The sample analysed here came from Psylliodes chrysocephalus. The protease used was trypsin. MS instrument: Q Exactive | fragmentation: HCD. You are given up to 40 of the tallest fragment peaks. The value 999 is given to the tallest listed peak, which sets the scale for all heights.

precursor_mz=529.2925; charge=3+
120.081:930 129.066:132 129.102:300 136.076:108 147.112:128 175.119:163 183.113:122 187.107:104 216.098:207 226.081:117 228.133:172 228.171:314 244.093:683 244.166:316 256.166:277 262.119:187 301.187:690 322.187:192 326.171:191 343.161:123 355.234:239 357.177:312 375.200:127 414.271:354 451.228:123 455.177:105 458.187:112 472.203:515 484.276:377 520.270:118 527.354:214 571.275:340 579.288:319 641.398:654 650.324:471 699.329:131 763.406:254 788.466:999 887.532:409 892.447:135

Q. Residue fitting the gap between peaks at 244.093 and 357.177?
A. The residue mass of leucine or isoleucine (L/I) is 113.084, which matches the gap of 113.084.

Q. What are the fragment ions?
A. 147.112 is y1 +K | 244.166 is y2 +P | 301.187 is y3 +G | 414.271 is y4 +L | 527.354 is y5 +L | 641.398 is y6 +N | 788.466 is y7 +F | 887.532 is y8 +V | 244.093 is b2 +NE | 357.177 is b3 +I | 472.203 is b4 +D | 571.275 is b5 +V | 699.329 is b6 +Q | 129.102 is y1-H2O | 226.081 is b2-H2O | 455.177 is b4-NH3 | 216.098 is a2 | 228.133 is VQ internal | 262.119 is FN internal | 343.161 is DVQ internal | 375.200 is QVF internal | 120.081 is immonium F

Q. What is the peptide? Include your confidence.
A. NEIDVQVFNLLGPK
Match confidence: confident, 99%

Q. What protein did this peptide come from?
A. glutamine--tRNA ligase (PSYICH_LOCUS13446, A0A9P0D3Q3), residues 167 to 180.